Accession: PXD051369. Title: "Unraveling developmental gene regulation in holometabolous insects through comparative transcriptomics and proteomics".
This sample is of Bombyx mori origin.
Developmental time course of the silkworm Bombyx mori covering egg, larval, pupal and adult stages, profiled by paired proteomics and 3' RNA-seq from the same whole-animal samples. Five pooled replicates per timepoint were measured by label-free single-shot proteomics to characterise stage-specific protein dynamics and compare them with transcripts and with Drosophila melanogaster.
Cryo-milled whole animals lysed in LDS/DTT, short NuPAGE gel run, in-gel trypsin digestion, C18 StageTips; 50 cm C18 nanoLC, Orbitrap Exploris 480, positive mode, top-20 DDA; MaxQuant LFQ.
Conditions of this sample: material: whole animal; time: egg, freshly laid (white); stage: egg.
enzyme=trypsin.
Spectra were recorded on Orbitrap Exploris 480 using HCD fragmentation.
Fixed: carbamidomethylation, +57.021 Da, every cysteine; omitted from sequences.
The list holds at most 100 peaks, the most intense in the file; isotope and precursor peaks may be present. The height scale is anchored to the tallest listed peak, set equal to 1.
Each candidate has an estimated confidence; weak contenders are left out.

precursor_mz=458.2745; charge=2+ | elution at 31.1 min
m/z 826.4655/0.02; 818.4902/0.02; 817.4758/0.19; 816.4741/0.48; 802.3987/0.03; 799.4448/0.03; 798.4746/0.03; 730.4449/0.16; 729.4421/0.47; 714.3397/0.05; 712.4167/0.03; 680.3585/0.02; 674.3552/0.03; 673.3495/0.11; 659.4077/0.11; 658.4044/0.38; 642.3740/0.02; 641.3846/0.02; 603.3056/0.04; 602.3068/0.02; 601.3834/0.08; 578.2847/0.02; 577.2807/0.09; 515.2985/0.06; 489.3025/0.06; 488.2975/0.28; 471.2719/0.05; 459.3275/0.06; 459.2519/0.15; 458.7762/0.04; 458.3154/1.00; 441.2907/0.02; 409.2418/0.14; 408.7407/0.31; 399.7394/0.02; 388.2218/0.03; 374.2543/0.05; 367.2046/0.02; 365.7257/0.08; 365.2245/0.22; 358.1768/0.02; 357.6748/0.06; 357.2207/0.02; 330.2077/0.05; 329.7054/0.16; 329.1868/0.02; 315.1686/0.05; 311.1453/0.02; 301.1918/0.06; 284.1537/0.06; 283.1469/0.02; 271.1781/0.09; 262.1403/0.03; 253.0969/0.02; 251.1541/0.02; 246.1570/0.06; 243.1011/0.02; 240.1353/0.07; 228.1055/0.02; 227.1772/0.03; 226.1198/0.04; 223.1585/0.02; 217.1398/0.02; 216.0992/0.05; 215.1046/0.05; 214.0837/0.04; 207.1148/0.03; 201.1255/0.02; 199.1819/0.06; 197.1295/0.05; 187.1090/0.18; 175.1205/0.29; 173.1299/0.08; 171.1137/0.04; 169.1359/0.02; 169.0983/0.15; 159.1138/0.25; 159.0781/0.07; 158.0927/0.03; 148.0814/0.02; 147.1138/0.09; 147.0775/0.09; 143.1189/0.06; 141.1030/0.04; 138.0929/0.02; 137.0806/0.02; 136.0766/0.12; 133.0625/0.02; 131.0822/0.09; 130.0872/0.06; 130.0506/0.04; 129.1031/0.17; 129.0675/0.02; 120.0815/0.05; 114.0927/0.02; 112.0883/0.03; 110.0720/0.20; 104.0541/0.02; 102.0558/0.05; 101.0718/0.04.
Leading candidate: VSAGINKAR (high, 99%)
PTMs: none; Chemical formula: C38H70N14O12; Monoisotopic mass: 914.5298 Da; Mass error: +5.1 ppm; Bond coverage: 8 of 8; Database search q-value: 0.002; Neutral mass: 914.534 Da; Cleavage: one end was not made by the enzyme
Peak identities: 101.0718 (AG-CO internal), 112.0883 (immonium R-NH3), 129.0675 (AG internal), 131.0822 (SA-CO internal), 143.1189 (GI-CO internal), 158.0927 (y1-NH3), 159.0781 (SA internal), 159.1138 (a2), 169.0983 (b2-H2O), 171.1137 (GI internal), 175.1205 (y1), 187.1090 (b2), 216.0992 (SAG internal), 240.1353 (b3-H2O), 246.1570 (y2), 301.1918 (y5 2+), 315.1686 (b4), 329.1868 (SAGI internal), 329.7054 (y6 2+), 330.2077 (y6 2+ isotope), 365.2245 (y7 2+), 365.7257 (y7 2+ isotope), 374.2543 (y3), 399.7394 (y8-H2O 2+), 408.7407 (y8 2+), 409.2418 (y8 2+ isotope), 471.2719 (y4-NH3), 488.2975 (y4), 489.3025 (y4 isotope), 601.3834 (y5), 658.4044 (y6), 659.4077 (y6 isotope), 712.4167 (y7-NH3), 729.4421 (y7), 730.4449 (y7 isotope), 799.4448 (y8-NH3), 816.4741 (y8), 817.4758 (y8 isotope)